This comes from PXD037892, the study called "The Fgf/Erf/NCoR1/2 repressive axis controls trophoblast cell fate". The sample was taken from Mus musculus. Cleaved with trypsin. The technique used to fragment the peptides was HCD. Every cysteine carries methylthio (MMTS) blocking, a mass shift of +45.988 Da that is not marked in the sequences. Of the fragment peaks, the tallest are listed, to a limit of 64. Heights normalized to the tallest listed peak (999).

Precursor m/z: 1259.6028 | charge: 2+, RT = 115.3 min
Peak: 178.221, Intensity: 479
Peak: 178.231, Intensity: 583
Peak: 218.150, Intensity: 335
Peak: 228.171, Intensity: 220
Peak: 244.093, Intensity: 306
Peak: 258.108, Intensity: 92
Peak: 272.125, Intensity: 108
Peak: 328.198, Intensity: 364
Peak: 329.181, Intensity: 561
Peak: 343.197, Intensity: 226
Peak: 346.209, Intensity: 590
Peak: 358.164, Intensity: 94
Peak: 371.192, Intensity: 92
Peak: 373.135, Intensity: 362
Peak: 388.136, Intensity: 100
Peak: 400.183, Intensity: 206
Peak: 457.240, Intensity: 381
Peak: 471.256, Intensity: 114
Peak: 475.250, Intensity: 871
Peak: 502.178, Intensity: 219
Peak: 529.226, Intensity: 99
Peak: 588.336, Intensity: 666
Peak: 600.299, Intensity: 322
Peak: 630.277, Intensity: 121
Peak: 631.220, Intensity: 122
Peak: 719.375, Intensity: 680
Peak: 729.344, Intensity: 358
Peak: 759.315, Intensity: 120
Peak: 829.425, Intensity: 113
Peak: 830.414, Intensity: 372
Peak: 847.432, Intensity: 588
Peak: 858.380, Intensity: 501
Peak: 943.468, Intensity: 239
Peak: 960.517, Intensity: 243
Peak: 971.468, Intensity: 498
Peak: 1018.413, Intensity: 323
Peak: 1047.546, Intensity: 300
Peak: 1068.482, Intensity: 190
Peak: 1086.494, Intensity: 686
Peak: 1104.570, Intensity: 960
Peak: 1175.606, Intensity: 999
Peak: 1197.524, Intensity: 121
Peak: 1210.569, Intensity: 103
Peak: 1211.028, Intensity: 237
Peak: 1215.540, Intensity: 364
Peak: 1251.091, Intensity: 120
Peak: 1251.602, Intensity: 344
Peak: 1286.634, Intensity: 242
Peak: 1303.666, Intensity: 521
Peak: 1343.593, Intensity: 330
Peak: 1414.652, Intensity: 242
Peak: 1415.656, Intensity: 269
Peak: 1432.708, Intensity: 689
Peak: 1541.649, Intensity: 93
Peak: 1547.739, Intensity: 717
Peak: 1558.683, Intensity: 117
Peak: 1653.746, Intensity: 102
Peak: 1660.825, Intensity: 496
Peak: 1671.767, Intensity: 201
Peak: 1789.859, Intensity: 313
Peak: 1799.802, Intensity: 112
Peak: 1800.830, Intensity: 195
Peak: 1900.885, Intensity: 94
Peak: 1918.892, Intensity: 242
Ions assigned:
y2: 218.150
y3: 346.209
y4: 475.250
y5: 588.336
y6: 719.375
y7: 847.432
y8: 960.517
y9: 1047.546
y10: 1104.570
y11: 1175.606
y12: 1303.666
y13: 1432.708
y14: 1547.739
y15: 1660.825
y16: 1789.859
y17: 1918.892
b2: 228.171
b3: 343.197
b4: 471.256
b5: 600.299
b6: 729.344
b7: 858.380
b8: 971.468
b9: 1086.494
b10: 1215.540
b11: 1343.593
b14: 1558.683
b15: 1671.767
y3-H2O: 328.198
y3-NH3: 329.181
y4-H2O: 457.240
y7-H2O: 829.425
y7-NH3: 830.414
y12-NH3: 1286.634
y17-H2O: 1900.885
b9-H2O: 1068.482
b10-H2O: 1197.524
b14-NH3: 1541.649
b15-H2O: 1653.746
a8: 943.468
parent-NH3^2: 1251.091
int DQ: 244.093
int QE: 258.108
int LEQ: 371.192
int DQE: 373.135
int EEE: 388.136
int DQEE: 502.178
parent-NH3^2 13C: 1251.602
Possible sequences:
* VKDQEEELDEQAGSIQMLEQAK, probability 0.99
Mods: none | Calculated mass: 2517.1905 Da | Precursor error: +0.2 ppm | Matched intensity: 84% | Backbone bonds with an ion: 19 of 21 | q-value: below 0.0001 | Source protein: Unconventional myosin-XVIIIa (Myo18a, Q9JMH9) | Protein positions: 1547-1568 | Organism: Mus musculus | Measured neutral mass: 2517.191 Da | Order not shown by the fragments: V1-K2, A21-K22